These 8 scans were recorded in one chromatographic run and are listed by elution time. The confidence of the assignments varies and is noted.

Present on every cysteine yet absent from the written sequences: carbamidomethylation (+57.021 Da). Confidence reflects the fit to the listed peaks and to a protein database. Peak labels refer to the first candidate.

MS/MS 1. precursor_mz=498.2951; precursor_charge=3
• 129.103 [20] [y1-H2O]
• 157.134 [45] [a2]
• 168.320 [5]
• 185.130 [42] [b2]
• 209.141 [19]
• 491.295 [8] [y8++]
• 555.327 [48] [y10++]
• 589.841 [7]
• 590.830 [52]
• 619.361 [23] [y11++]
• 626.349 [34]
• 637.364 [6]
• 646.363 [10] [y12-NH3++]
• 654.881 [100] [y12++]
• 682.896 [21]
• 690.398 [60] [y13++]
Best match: LAAQGARPEAPKRK
Probability: 0.90

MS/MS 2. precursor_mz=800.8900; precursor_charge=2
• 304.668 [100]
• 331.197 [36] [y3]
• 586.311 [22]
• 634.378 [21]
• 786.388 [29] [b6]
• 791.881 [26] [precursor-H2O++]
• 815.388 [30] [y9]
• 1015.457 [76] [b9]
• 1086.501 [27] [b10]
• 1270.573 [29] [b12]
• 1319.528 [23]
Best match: RKWAEDGGDAPSPSK
Probability: 0.90

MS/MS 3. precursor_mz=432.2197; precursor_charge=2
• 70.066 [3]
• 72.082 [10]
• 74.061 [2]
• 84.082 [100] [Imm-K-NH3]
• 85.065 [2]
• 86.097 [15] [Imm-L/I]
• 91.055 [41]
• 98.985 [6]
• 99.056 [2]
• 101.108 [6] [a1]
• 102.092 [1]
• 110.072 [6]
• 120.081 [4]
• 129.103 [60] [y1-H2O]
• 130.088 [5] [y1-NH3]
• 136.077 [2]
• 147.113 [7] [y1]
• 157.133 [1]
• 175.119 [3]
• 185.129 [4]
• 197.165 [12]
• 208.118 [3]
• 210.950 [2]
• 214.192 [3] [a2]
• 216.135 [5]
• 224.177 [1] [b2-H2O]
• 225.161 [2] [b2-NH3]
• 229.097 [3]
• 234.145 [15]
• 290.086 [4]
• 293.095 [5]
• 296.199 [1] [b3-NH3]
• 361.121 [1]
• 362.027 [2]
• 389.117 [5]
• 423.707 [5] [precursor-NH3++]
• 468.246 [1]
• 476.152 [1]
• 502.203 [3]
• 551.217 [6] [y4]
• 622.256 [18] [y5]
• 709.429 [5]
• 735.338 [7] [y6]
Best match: KLADCEK
Probability: 0.50
Runners-up: KIADCEK 0.50
These differ only by I and L, which have the same mass.

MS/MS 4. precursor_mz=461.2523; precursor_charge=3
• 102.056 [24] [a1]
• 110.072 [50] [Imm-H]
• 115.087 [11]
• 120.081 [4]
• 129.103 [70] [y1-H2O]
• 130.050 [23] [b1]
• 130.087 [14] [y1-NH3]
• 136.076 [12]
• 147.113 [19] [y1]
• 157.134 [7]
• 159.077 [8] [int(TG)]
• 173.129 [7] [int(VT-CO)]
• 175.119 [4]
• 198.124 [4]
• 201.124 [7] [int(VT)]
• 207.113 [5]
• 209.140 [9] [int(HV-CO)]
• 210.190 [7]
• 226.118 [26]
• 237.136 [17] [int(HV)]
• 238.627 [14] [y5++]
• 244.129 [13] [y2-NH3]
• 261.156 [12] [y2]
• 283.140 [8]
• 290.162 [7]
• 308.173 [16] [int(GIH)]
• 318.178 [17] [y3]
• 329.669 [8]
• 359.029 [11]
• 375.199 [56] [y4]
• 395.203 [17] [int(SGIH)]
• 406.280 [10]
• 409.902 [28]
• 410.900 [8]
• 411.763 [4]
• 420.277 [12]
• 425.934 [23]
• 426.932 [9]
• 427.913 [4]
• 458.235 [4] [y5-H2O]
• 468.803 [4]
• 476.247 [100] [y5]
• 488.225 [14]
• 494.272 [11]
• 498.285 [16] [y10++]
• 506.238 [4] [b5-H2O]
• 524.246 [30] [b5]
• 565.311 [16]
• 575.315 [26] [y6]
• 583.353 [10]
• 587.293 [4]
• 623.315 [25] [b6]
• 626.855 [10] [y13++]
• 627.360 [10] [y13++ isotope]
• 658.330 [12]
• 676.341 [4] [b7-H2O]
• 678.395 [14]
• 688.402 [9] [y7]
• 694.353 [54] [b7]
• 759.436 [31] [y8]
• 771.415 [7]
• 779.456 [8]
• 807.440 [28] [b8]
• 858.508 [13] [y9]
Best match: (ac)-SSGIHVALVTGGNK
Probability: 0.99

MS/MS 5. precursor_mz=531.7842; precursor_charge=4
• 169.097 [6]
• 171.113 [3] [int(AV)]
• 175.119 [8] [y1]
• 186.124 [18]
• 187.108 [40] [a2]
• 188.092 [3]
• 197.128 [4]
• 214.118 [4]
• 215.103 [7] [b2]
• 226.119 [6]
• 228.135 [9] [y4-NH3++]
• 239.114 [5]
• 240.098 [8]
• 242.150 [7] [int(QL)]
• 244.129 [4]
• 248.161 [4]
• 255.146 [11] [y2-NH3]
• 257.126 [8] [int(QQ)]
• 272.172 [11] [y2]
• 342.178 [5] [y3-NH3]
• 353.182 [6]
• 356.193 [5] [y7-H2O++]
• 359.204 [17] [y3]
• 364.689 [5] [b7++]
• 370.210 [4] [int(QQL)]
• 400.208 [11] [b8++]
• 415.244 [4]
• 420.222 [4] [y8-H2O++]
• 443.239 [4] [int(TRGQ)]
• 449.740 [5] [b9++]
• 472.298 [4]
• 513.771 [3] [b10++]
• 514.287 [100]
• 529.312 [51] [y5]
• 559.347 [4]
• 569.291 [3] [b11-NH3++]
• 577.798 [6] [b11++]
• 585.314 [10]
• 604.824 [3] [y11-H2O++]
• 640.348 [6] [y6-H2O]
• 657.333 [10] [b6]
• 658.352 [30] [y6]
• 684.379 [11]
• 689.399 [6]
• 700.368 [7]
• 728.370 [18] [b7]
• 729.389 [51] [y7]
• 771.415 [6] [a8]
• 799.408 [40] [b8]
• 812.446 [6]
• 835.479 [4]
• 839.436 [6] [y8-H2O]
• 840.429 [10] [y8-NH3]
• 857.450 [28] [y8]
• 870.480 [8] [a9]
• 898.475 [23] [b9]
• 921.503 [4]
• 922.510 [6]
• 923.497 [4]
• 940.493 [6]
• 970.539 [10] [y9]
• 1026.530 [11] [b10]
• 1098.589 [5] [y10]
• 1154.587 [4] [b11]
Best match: DVTRGQAAVQQLQAEGLSPR
Probability: 0.99

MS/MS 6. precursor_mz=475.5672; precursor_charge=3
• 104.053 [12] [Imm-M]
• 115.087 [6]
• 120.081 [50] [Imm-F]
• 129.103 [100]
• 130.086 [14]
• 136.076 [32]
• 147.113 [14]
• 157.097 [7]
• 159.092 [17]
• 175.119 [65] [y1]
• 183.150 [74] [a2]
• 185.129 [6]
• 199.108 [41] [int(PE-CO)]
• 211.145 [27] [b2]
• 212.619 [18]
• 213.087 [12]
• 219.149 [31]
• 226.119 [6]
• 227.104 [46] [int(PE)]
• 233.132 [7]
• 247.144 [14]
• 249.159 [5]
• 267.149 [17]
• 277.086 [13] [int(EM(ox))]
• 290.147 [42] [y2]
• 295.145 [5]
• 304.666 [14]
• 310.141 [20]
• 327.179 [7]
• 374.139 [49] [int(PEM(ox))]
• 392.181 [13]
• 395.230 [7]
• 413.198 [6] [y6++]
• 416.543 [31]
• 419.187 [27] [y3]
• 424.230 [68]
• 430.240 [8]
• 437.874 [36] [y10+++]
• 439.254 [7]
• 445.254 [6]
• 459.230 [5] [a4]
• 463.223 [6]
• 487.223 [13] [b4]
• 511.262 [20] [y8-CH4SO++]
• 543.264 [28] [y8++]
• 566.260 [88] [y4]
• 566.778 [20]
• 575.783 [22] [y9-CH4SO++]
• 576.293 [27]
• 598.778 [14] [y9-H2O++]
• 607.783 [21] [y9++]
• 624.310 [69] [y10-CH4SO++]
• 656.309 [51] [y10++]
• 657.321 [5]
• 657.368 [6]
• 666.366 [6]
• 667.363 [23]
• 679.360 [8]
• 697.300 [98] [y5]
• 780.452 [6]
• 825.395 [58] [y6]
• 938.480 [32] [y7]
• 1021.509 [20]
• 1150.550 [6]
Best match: LPEM(ox)LKMFEDR
Probability: 0.99

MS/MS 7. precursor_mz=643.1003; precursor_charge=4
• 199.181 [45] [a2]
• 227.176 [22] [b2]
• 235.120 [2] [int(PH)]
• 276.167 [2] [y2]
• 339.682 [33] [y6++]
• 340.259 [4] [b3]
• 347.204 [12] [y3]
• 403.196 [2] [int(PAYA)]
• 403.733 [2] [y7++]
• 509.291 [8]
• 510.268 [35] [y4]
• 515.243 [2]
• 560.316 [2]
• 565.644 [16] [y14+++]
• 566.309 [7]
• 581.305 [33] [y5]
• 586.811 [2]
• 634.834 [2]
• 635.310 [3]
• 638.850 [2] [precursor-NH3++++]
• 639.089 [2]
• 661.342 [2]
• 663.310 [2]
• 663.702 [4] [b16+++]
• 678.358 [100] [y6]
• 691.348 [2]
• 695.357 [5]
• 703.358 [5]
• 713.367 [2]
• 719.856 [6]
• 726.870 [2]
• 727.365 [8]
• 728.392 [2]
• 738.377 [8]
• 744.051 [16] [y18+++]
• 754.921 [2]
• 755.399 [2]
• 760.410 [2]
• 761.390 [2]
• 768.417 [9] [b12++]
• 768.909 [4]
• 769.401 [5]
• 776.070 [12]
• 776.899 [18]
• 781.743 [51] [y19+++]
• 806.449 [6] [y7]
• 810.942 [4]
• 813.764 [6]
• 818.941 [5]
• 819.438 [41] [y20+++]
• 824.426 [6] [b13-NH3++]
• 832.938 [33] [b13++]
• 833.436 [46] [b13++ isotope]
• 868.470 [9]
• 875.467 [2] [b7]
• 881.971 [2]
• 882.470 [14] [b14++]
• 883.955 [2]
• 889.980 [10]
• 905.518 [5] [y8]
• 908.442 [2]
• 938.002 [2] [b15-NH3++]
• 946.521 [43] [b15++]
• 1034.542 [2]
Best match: LLIFWSDRRNPHEVKPAYATR
Probability: 0.99

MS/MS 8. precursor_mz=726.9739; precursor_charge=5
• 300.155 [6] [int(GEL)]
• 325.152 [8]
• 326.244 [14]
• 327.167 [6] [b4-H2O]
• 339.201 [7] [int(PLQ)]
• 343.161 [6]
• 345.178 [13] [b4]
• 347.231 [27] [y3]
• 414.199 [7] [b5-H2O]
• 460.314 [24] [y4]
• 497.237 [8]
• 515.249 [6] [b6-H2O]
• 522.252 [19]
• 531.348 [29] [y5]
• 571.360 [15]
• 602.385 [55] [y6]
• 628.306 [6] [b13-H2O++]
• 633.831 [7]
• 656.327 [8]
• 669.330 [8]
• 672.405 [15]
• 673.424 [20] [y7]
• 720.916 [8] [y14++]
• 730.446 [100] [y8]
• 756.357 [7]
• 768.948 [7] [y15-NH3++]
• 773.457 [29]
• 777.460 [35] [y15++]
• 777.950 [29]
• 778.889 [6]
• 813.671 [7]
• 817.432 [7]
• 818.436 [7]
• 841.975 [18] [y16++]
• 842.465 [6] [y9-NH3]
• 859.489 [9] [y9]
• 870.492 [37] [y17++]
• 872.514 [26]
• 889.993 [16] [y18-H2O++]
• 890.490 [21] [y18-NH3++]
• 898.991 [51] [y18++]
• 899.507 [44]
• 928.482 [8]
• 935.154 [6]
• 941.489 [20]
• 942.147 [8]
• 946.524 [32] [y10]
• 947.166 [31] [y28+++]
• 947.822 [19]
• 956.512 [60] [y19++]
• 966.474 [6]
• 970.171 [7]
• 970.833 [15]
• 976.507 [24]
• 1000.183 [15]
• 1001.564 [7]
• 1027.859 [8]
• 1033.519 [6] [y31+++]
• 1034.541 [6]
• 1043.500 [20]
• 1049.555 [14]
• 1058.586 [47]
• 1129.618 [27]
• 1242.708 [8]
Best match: ATATSTTASPLRDGFGGQDGGELRPLQSEGAAALVTK
Probability: 0.90

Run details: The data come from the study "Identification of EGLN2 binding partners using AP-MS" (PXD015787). Organism(s): Homo sapiens. Conditions of this sample: material: cell lysate GST pull-down; extract: GST affinity purification, tryptic peptides. The protease here was trypsin. Fragmentation: HCD; instrument: Q Exactive.